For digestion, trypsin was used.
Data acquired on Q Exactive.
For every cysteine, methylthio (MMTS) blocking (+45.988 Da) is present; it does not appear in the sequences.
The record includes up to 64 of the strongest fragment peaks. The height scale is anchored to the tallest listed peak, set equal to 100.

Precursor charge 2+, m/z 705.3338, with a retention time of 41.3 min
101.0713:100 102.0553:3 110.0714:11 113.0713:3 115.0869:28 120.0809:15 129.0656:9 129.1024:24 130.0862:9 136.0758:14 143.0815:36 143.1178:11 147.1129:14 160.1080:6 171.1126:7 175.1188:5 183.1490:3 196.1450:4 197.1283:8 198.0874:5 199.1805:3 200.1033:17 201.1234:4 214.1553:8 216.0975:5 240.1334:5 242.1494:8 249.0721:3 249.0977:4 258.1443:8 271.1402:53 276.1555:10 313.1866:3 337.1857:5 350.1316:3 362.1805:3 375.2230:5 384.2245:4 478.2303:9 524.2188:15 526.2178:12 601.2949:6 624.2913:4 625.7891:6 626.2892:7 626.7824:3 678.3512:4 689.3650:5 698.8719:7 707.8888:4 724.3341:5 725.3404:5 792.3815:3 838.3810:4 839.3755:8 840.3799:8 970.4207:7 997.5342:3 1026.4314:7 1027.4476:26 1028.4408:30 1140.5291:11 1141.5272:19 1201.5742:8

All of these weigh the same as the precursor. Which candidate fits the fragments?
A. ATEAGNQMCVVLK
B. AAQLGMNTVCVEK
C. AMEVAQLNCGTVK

B; AAQLGMNTVCVEK.

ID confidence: 99%
Explained peaks: immonium Q at 101.07, b3 at 271.14, b2 at 143.08, a2 at 115.09, y1-H2O at 129.10, y4 at 524.22, y1 at 147.11, y2 at 276.16, y1-NH3 at 130.09, y2-H2O at 258.14, y3 at 375.22, y6 at 724.33, y7 at 838.38, b4 at 384.22, AQL internal at 313.19, immonium E at 102.06